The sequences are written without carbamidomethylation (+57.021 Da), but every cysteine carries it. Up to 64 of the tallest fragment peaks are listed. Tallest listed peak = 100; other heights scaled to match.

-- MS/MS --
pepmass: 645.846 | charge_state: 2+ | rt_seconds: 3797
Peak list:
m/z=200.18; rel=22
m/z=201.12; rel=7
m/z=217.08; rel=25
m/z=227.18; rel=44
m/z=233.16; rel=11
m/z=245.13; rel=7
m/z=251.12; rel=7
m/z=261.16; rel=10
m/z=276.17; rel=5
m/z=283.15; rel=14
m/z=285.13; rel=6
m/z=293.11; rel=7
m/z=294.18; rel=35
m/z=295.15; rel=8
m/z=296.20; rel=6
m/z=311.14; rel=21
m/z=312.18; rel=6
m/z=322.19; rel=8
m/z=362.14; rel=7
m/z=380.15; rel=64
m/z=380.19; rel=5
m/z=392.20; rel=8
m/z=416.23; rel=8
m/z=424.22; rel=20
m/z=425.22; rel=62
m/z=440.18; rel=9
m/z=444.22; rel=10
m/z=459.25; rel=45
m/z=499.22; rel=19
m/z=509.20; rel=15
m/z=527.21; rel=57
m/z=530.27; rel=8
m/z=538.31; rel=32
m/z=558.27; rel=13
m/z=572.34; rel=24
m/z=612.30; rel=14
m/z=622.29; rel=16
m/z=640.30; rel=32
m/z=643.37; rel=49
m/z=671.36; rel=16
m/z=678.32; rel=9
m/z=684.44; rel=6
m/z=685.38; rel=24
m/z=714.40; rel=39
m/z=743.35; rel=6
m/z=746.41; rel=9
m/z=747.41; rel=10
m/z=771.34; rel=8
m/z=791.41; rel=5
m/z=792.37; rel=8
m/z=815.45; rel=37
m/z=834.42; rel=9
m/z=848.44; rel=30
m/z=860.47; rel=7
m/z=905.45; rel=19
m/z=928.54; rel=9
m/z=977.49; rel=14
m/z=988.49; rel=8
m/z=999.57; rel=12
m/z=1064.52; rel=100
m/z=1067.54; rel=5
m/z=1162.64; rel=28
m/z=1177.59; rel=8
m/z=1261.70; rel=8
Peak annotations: 294.18 y(2)+ | 425.22 y(3)+ | 538.31 y(4)+ | 685.38 y(5)+ | 848.44 y(6)+ | 977.49 y(7)+ | 1064.52 y(8)+ | 1177.59 y(9)+ | 227.18 b(2)+ | 276.17 y(2)-H2O+ | 296.20 b(3)-H2O+ | 362.14 int SEY-H2O | 380.15 int SEY | 392.20 int FIM | 424.22 int YFI | 440.18 int EYF | 527.21 int SEYF
Top hit: LISEYFIMFK
Posterior probability: 0.99
Lower-ranked matches: none
Formula: C64H95N11O15S
Calculated monoisotopic mass: 1289.6730 Da
Explained intensity: 44%
Backbone bonds with an ion: 8 of 9
Protein's organism: Galleria mellonella
Neutral mass: 1289.677 Da
Order taken from the database: F9-K10

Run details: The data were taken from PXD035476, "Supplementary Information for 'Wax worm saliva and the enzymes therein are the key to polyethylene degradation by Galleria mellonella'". Origin (species): Galleria mellonella. Conditions of this sample: material: saliva; time: larva; medium: beeswax. The proteins had been digested by trypsin. What were the spectra measured on? Q Exactive HF.